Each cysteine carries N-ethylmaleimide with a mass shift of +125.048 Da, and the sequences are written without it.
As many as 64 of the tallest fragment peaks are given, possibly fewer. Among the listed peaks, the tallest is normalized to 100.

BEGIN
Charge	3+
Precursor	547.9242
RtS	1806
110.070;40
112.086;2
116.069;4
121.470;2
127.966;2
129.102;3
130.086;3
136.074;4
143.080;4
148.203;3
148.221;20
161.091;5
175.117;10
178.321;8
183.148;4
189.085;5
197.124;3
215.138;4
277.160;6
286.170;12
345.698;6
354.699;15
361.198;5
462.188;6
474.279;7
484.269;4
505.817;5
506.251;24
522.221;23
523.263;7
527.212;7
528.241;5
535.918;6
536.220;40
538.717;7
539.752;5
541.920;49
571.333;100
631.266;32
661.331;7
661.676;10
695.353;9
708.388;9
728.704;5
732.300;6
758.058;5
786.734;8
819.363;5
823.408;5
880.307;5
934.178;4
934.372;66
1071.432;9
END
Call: REETDTSN[Deamidated]HPLWR (99%)
Theoretical neutral mass: 1640.7543 Da
Precursor mass error: -2.1 ppm
Backbone bonds with an ion: 7 of 12
Peak assignments: 571.33 is y4, 934.37 is b8, 541.92 is prec-H2O+++, 110.07 is imm(H), 536.22 is b9++, 631.27 is b5, 506.25 is y8++, 354.70 is y5++, 286.17 is y4++, 175.12 is y1, 1071.43 is b9, 708.39 is y5, 527.21 is b9-H2O++, 474.28 is y3, 161.09 is int(TS-CO), 823.41 is y6, 361.20 is y2, 189.09 is int(TS), 112.09 is imm(R-NH3)

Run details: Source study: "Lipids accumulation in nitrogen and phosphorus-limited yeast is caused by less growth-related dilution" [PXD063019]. The study's record names Yarrowia lipolytica and Rhodotorula toruloides. Recorded for this sample: strain: IFO0880; material: cells; method: label-free data-dependent acquisition, Orbitrap Fusion Lumos. Proteins were subjected to digestion with trypsin. Fragmentation: HCD.